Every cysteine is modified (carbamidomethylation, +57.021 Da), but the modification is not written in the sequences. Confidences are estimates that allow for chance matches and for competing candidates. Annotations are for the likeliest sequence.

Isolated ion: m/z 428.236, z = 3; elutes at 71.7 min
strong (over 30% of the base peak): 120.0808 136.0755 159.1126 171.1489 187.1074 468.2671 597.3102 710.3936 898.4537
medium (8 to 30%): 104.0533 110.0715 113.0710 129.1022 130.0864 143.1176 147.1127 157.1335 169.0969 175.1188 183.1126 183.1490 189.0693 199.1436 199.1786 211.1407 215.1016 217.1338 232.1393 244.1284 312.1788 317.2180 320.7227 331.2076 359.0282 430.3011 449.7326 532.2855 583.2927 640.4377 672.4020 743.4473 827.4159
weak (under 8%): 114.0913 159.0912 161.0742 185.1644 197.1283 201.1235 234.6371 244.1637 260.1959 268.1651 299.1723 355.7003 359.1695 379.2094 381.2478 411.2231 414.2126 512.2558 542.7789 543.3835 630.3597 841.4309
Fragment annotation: immonium M 104.05; immonium H 110.07; a2 171.15; y1 175.12; b2 199.14; y2 232.14; y4^2 234.64; internal SVG 244.13; b3-H2O 268.17; y3 331.21; y6^2 355.70; y8^2 449.73; y4 468.27; y10^2 542.78; y5 597.31; y6 710.39; y7 841.43; y8 898.45
Likeliest peptide: VVSVGMLEHVGR, 99%
Modified residues: none
Theoretical neutral mass: 1281.6863 Da
Further peaks fit a co-eluting peptide: VDPLIGLK/2 at m/z 427.77, with y1 147.11; b2 215.10; y2 260.20; y3 317.22; y4 430.30; y5 543.38; y6 640.44

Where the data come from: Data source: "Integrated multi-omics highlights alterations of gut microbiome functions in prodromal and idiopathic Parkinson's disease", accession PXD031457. Sample details: organism: human gut metagenome; material: feces. The peptides result from digestion with trypsin. Spectra from Q Exactive HF.